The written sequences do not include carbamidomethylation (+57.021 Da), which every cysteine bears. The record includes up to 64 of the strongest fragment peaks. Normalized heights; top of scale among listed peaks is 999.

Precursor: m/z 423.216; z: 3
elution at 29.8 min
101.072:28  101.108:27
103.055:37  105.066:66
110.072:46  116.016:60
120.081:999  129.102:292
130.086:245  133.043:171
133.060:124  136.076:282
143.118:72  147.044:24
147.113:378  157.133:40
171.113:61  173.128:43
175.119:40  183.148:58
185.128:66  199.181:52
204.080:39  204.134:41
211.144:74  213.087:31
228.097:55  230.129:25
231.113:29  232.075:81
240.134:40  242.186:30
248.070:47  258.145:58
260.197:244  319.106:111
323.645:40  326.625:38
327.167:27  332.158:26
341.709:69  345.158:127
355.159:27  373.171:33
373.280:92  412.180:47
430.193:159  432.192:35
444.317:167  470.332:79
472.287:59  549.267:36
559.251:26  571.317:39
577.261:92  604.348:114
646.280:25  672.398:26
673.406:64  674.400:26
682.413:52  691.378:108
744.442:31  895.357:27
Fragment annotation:
120.08 imm(F)
147.11 y1
129.10 y1-H2O
130.09 y1-NH3
260.20 y2
133.04 imm(C(cam))
444.32 y4
430.19 b4
345.16 internal-CAL
604.35 y5
319.11 internal-SCA
691.38 y6
577.26 b5
373.28 y3
232.08 internal-CA
185.13 internal-AL
258.15 b2
412.18 b4-H2O
248.07 internal-SC
240.13 b2-H2O
323.65 b6-H2O²⁺
157.13 internal-AL-CO
204.08 internal-CA-CO
549.27 a5
432.19 internal-SCAL
373.17 b3
242.19 y2-H2O
101.11 a1
895.36 b8
355.16 b3-H2O
559.25 b5-H2O
646.28 b6-H2O
Best hit: KEDGFSCALLK
Confidence: very strong
Matched intensity: 69%
Backbone bonds with an ion: 9 of 10
Stretches of unproven order: K1-E2

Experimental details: The protein sample was treated with trypsin for digestion. Mass spectrometer Q Exactive HF, fragmentation HCD.